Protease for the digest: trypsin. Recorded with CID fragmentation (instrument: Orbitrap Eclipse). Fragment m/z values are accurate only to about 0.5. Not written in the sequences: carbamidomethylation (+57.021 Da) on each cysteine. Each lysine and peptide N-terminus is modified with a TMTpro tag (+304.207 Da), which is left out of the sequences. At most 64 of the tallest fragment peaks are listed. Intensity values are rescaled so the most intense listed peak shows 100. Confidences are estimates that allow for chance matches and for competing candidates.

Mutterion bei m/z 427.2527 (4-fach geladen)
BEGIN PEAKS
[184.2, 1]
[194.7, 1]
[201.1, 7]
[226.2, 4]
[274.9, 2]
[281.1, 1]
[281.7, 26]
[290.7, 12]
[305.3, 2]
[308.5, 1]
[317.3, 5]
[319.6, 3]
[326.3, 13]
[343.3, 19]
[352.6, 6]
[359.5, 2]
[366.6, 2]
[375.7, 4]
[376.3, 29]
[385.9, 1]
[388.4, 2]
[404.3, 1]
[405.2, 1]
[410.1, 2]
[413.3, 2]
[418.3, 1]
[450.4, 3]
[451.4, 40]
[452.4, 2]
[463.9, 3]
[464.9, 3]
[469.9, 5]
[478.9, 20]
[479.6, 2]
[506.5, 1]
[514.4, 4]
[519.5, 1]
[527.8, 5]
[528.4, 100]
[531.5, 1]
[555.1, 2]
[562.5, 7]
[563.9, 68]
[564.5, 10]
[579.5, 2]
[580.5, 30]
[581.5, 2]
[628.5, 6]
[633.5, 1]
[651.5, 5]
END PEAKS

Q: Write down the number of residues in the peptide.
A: A total of 9 residues.

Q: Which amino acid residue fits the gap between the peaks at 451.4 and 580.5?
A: For a gap of 129.1, the match is glutamate (E), with residue mass 129.0.

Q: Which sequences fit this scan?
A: HINTWVAEK
Probability: 99%
Close rivals: none found

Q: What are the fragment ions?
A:
290.7,y2^2
326.3,y3^2 or b3-H2O^2
451.4,y1
452.4,y1 isotope
478.9,b5^2
528.4,b6^2
562.5,y2-H2O
563.9,b7^2
580.5,y2
581.5,y2 isotope
628.5,b8^2

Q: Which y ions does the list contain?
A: y1 and y2.

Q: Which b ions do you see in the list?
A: b5, b6, b7 and b8.